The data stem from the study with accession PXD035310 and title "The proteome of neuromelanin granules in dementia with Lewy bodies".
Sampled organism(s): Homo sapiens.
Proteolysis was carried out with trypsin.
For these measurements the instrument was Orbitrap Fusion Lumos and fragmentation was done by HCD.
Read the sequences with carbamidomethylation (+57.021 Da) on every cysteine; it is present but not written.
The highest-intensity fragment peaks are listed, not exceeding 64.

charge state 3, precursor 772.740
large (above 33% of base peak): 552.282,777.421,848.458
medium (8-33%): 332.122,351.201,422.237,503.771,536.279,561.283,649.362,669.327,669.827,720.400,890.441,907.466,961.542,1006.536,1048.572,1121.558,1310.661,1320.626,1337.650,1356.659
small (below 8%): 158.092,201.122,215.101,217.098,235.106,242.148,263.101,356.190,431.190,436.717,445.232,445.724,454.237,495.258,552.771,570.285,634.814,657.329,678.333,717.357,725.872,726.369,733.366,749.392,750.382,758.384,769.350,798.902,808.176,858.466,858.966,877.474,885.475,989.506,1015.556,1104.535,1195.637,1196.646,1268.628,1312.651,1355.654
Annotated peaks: 351.201 -> y3; 422.237 -> y4; 536.279 -> y5; 649.362 -> y6; 720.400 -> y7; 777.421 -> y8; 848.458 -> y9; 961.542 -> y10; 1048.572 -> y11; 1195.637 -> y12; 1310.661 -> y13; 552.282 -> b5; 750.382 -> b7; 907.466 -> b8; 454.237 -> b8 2+; 1006.536 -> b9; 503.771 -> b9 2+; 1121.558 -> b10; 561.283 -> b10 2+; 1268.628 -> b11; 634.814 -> b11 2+; 1355.654 -> b12; 678.333 -> b12 2+; 798.902 -> b15 2+; 890.441 -> b8-NH3; 445.232 -> b8-H2O 2+; 445.724 -> b8-NH3 2+; 989.506 -> b9-NH3; 495.258 -> b9-NH3 2+; 1104.535 -> b10-NH3; 552.771 -> b10-NH3 2+; 1337.650 -> b12-H2O; 669.327 -> b12-H2O 2+; 725.872 -> b13-H2O 2+; 217.098 -> a2; 201.122 -> int(SL); 215.101 -> int(VD); 235.106 -> int(FS); 242.148 -> int(LAG); 263.101 -> int(DF); 356.190 -> int(PTR[Deamidated]); 570.285 -> int(PTR[Deamidated]VD); 717.357 -> int(PTR[Deamidated]VDF); 669.827 -> b12-H2O 2+ isotope; 726.369 -> b13-H2O 2+ isotope; 1196.646 -> y12 isotope; 1356.659 -> b12 isotope
Shortlist:
1. M[Oxidation]PPPLPTR[Deamidated]VDFSLAGALNAGFK	0.75
2. PM[Oxidation]PPLPTR[Deamidated]VDFSLAGALNAGFK	0.05
The order of two neighbouring residues is in doubt.
Precursor neutral mass: 2315.198 Da